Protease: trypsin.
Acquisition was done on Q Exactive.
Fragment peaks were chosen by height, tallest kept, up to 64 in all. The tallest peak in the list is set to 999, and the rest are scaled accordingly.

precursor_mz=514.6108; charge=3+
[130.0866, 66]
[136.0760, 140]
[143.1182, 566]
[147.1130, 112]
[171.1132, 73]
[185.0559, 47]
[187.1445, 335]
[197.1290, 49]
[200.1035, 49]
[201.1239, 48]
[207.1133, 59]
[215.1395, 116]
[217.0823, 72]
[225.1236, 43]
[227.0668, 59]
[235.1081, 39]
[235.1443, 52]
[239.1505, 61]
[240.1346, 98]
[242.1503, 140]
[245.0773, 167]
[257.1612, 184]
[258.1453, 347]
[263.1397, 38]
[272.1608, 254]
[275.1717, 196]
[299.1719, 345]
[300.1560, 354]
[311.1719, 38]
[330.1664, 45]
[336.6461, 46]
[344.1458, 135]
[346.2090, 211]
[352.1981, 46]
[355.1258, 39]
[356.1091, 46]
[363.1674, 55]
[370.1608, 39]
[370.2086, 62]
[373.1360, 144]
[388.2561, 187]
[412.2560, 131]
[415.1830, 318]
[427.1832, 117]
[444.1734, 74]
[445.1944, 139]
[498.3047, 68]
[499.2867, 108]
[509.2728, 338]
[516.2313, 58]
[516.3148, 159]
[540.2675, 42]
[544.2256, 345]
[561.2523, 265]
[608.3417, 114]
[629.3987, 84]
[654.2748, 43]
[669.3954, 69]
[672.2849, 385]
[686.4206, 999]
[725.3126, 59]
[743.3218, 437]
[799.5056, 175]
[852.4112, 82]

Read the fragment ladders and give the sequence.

The precursor ion at m/z 514.6108 carries charge 3+, so its neutral mass is 1540.811 Da.

With water plus a proton (19.018) as the starting point, the y ladder from the C-terminus reads:
y1 147.1130: +128.0952 = K
y2 275.1717: +128.0587 = Q
y3 388.2561: +113.0844 = L/I
y4 516.3148: +128.0587 = Q
y5 629.3987: +113.0839 = L/I
y6 686.4206: +57.0219 = G
y7 799.5056: +113.0850 = L/I
Gap between the last y ion and the whole peptide (MH+): 742.31 = a gap (residues unknown)

Take a proton (1.007) as the start and read the b series from the N-terminus:
b1 171.1132: +170.1059 = L/I with the terminal +57.02
b2 300.1560: +129.0428 = E
b3 415.1830: +115.0270 = D
b4 544.2256: +129.0426 = E
b5 672.2849: +128.0593 = Q
b6 743.3218: +71.0369 = A

Calculated mass 1540.810 Da; matched peptide (cam)-IEDEQAIGIQLQK. Telling L from I takes more than these masses.

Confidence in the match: good, 90%
Annotated peaks: y1-NH3 = 130.0866 | a1 = 143.1182 | y1 = 147.1130 | b1 = 171.1132 | internal-QA = 200.1035 | internal-ED-CO = 217.0823 | internal-ED-H2O = 227.0668 | internal-IQ = 242.1503 | internal-ED = 245.0773 | y2-H2O = 257.1612 | y2-NH3 = 258.1453 | a2 = 272.1608 | y2 = 275.1717 | internal-GIQ = 299.1719 | b2 = 300.1560 | internal-DEQ-H2O = 355.1258 | internal-QLQ = 370.2086 | internal-DEQ = 373.1360 | y3 = 388.2561 | internal-IGIQ = 412.2560 | b3 = 415.1830 | internal-DEQA = 444.1734 | y4-H2O = 498.3047 | y4-NH3 = 499.2867 | a4 = 516.2313 | y4 = 516.3148 | b4 = 544.2256 | y5 = 629.3987 | b5-H2O = 654.2748 | y6-NH3 = 669.3954 | b5 = 672.2849 | y6 = 686.4206 | b6-H2O = 725.3126 | b6 = 743.3218 | y7 = 799.5056